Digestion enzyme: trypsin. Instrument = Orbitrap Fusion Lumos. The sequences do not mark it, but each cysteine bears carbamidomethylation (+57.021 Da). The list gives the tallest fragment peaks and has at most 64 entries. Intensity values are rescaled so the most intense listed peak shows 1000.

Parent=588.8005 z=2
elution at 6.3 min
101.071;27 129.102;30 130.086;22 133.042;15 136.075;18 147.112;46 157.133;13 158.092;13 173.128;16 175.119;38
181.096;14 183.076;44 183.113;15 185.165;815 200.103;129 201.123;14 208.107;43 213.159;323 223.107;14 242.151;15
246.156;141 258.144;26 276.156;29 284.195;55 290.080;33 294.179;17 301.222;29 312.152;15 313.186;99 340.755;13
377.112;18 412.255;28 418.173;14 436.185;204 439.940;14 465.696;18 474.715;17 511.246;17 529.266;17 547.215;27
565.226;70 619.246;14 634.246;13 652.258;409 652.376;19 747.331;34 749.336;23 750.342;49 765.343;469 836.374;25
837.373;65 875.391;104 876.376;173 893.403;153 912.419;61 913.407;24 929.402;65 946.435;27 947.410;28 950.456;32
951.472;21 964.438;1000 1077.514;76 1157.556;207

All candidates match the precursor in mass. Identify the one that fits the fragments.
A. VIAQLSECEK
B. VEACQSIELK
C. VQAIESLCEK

It's A: VIAQLSECEK.

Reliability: 0.99
Assignments:
mz,ion
147.112,y1
276.156,y2
436.185,y3
565.226,y4
652.258,y5
765.343,y6
893.403,y7
964.438,y8
1077.514,y9
213.159,b2
284.195,b3
412.255,b4
129.102,y1-H2O
130.086,y1-NH3
258.144,y2-H2O
418.173,y3-H2O
547.215,y4-H2O
634.246,y5-H2O
747.331,y6-H2O
875.391,y7-H2O
876.376,y7-NH3
946.435,y8-H2O
947.410,y8-NH3
185.165,a2
173.128,int. LS-CO
183.113,int. LS-H2O
200.103,int. AQ
201.123,int. LS
242.151,int. QL
290.080,int. EC
313.186,int. IAQ
377.112,int. SEC
101.071,imm Q
133.042,imm C(cam)